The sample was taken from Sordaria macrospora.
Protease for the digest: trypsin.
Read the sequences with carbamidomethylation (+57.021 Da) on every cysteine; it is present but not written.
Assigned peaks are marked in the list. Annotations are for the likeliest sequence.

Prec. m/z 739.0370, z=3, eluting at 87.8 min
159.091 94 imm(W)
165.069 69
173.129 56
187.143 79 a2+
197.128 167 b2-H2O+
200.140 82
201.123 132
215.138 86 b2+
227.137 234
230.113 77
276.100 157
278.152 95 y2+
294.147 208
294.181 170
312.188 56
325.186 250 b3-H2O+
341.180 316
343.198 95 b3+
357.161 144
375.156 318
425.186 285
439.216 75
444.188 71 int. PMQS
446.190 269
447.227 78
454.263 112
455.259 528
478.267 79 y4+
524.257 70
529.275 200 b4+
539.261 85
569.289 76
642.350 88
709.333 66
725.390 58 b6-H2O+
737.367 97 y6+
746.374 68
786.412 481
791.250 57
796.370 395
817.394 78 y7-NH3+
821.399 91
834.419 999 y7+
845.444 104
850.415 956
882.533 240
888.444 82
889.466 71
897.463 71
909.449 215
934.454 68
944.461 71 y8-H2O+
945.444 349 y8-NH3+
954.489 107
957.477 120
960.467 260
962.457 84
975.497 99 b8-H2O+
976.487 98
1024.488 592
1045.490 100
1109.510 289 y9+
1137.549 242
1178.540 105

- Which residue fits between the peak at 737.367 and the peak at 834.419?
  Spacing 97.052 -> proline (P), residue mass 97.053.

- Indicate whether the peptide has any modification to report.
  Yes, the peptide has oxidation on M10.

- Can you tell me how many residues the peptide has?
  18 residues in total.

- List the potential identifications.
  LTQWLTYSLM(ox)QPMQSIMK 99%

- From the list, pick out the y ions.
  y2, y4, y6, y7 and y9.

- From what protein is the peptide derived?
  Uncharacterized protein (SMACR_03939, A0A8S9A350), residues 389 to 406.

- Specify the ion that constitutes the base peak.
  At m/z 834.419: y7+, corresponding to the last 7 residues (PMQSIMK), charge 1+.